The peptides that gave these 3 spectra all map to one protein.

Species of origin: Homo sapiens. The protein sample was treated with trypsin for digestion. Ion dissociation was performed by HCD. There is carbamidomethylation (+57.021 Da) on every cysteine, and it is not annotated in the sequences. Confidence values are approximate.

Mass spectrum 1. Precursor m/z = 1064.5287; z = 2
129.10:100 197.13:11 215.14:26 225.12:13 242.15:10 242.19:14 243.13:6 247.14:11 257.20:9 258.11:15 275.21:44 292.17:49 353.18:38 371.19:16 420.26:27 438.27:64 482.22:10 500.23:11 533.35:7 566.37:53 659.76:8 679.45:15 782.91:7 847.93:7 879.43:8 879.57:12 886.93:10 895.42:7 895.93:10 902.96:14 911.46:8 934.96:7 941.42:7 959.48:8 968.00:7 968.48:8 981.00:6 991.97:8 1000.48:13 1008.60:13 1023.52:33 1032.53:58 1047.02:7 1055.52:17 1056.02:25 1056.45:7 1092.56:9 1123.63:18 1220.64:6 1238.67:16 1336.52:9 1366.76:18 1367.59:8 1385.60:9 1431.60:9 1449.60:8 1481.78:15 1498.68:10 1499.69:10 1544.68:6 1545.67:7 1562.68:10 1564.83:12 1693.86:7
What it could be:
* ELQEM[Oxidation]DKDDESLIKYKK - 99%
Peaks accounted for:
| m/z | ion |
|---|---|
| 129.10 | y1-H2O |
| 215.14 | a2 |
| 225.12 | b2-H2O |
| 242.15 | int(LQ) |
| 242.19 | int(IK) |
| 243.13 | b2 |
| 257.20 | y2-H2O |
| 258.11 | int(QE) |
| 275.21 | y2 |
| 292.17 | int(KY) |
| 353.18 | b3-H2O |
| 371.19 | b3 |
| 420.26 | y3-H2O |
| 438.27 | y3 |
| 482.22 | b4-H2O |
| 500.23 | b4 |
| 533.35 | int(IKYK) |
| 566.37 | y4 |
| 659.76 | b11-H2O^2+ |
| 679.45 | y5 |
| 879.43 | y14^2+ |
| 879.57 | y7 |
| 934.96 | y15-NH3^2+ |
| 941.42 | b8-CH4SO |
| 1008.60 | y8 |
| 1032.53 | parent-CH4SO^2+ |
| 1055.52 | parent-H2O^2+ |
| 1056.02 | parent-NH3^2+ |
| 1056.45 | b9-CH4SO |
| 1123.63 | y9 |
| 1220.64 | y10-H2O |
| 1238.67 | y10 |
| 1336.52 | b11 |
| 1366.76 | y11 |
| 1385.60 | b12-CH4SO |
| 1431.60 | b12-H2O |
| 1449.60 | b12 |
| 1481.78 | y12 |
| 1498.68 | b13-CH4SO |
| 1499.69 | b13-CH4SO isotope |
| 1544.68 | b13-H2O |
| 1545.67 | b13-NH3 |
| 1562.68 | b13 |
| 1564.83 | y13-CH4SO |
| 1693.86 | y14-CH4SO |

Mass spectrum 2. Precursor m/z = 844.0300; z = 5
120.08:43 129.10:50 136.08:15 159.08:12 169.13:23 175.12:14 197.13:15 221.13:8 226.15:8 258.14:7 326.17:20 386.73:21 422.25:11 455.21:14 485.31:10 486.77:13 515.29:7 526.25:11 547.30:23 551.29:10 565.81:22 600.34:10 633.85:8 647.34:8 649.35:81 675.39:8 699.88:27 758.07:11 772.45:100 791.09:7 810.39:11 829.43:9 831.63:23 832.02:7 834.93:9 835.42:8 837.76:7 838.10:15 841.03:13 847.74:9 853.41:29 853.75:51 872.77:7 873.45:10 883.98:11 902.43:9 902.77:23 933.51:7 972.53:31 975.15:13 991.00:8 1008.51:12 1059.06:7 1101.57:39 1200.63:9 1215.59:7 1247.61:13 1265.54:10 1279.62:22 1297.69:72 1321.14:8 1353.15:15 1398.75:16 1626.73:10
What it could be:
* TGVKVDKATFM[Oxidation]VGSYGPRPEEYEFLTPVEEAPKGMLAR - 99%
Peaks accounted for:
| m/z | ion |
|---|---|
| 120.08 | immonium F |
| 136.08 | immonium Y |
| 159.08 | b2 |
| 169.13 | int(PV-CO) |
| 175.12 | y1 |
| 197.13 | int(PV) |
| 226.15 | int(PK) |
| 258.14 | b3 |
| 326.17 | int(PVE) |
| 386.73 | y7^2+ |
| 422.25 | y8^2+ |
| 455.21 | int(PVEE) |
| 485.31 | b5 |
| 486.77 | y9^2+ |
| 515.29 | b10-H2O^2+ |
| 526.25 | int(PVEEA) |
| 547.30 | y5 |
| 551.29 | y10^2+ |
| 600.34 | b6 |
| 647.34 | b12^2+ |
| 649.35 | y12^2+ |
| 675.39 | y6 |
| 699.88 | y13^2+ |
| 772.45 | y7 |
| 810.39 | b22^3+ |
| 853.41 | b23^3+ |
| 853.75 | b23^3+ isotope |
| 872.77 | y23^3+ |
| 902.43 | b24^3+ |
| 902.77 | b24^3+ isotope |
| 972.53 | y9 |
| 975.15 | y26^3+ |
| 1101.57 | y10 |
| 1200.63 | y11 |
| 1279.62 | b23^2+ |
| 1297.69 | y12 |
| 1353.15 | b24^2+ |
| 1398.75 | y13 |

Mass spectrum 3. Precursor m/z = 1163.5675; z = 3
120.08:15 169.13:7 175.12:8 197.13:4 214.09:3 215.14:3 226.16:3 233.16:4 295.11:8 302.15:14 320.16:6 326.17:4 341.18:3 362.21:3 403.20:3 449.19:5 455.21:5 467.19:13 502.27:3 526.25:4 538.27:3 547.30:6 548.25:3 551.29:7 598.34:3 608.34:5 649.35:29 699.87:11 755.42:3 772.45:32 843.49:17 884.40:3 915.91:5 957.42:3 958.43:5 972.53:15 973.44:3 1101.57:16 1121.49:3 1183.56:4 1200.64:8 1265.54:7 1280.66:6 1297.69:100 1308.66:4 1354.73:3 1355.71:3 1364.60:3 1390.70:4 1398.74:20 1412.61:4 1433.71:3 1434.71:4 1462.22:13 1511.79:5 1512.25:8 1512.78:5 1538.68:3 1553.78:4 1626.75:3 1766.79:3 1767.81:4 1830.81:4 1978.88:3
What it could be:
* ATFM[Oxidation]VGSYGPRPEEYEFLTPVEEAPKGMLAR - 99%
Peaks accounted for:
| m/z | ion |
|---|---|
| 120.08 | immonium F |
| 169.13 | int(PV-CO) |
| 175.12 | y1 |
| 197.13 | int(PV) |
| 215.14 | int(LT) |
| 226.16 | int(PK) |
| 295.11 | int(FM[Oxidation]) |
| 302.15 | b3-H2O |
| 320.16 | b3 |
| 326.17 | int(PVE) |
| 362.21 | int(FLT) |
| 403.20 | b4-CH4SO |
| 449.19 | b4-H2O |
| 455.21 | int(PVEE) |
| 467.19 | b4 |
| 502.27 | b5-CH4SO |
| 526.25 | int(PVEEA) |
| 547.30 | y5 |
| 548.25 | b5-H2O |
| 551.29 | y10^2+ |
| 598.34 | int(PKGMLA) |
| 649.35 | y12^2+ |
| 699.87 | y13^2+ |
| 755.42 | y7-NH3 |
| 772.45 | y7 |
| 843.49 | y8 |
| 915.91 | b16^2+ |
| 972.53 | y9 |
| 1101.57 | y10 |
| 1183.56 | b11 |
| 1200.64 | y11 |
| 1280.66 | y12-NH3 |
| 1297.69 | y12 |
| 1308.66 | y23^2+ |
| 1398.74 | y13 |
| 1433.71 | y25^2+ |
| 1462.22 | y26^2+ |
| 1538.68 | b14 |
| 1766.79 | b16-CH4SO |
| 1767.81 | b16-CH4SO isotope |
| 1830.81 | b16 |

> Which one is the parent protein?
Rho GDP-dissociation inhibitor 2 (ARHGDIB, P52566).

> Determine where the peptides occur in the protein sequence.
ELQEMDKDDESLIKYKK (34-50), TGVKVDKATFMVGSYGPRPEEYEFLTPVEEAPKGMLAR (132-169), ATFMVGSYGPRPEEYEFLTPVEEAPKGMLAR (139-169).

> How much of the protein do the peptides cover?
Residues covered: 55; residues in the protein: 201; coverage: 27%.